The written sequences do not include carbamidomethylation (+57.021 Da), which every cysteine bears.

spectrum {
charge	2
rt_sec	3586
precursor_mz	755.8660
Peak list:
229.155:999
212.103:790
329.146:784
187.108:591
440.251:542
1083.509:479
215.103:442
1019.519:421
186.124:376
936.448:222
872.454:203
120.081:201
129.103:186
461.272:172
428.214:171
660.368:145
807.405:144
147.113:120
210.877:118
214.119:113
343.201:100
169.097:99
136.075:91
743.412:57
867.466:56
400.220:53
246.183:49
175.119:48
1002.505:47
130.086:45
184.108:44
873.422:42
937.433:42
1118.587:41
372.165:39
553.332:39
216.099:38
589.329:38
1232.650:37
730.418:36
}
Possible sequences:
* DVNVFEM[Oxidation]AQSQVK: secure, 99%
Modified residues: oxidation on M7
Bonds covered: 10 of 12
Order taken from the database: D1-V2, S10-Q11
Identified fragments: {"imm(F)": 120.081, "y1-H2O": 129.103, "y1-NH3": 130.086, "y1": 147.113, "internal-VN-CO": 186.124, "a2": 187.108, "internal-VN": 214.119, "b2": 215.103, "internal-QS": 216.099, "y2-NH3": 229.155, "y2": 246.183, "b3": 329.146, "a4": 400.220, "b4": 428.214, "y4": 461.272, "y5": 589.329, "y6": 660.368, "y7": 807.405, "y8": 936.448, "y9-CH4SO": 1019.519, "y9": 1083.509, "y10-CH4SO": 1118.587}

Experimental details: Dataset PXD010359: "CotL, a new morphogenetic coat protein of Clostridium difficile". The sample was prepared from Clostridioides difficile 630. Experimental condition: strain: 630; material: spores; extract: total spore proteins, urea 8 M. Protease used: trypsin. Fragment spectra were generated by HCD and measured on Q Exactive HF.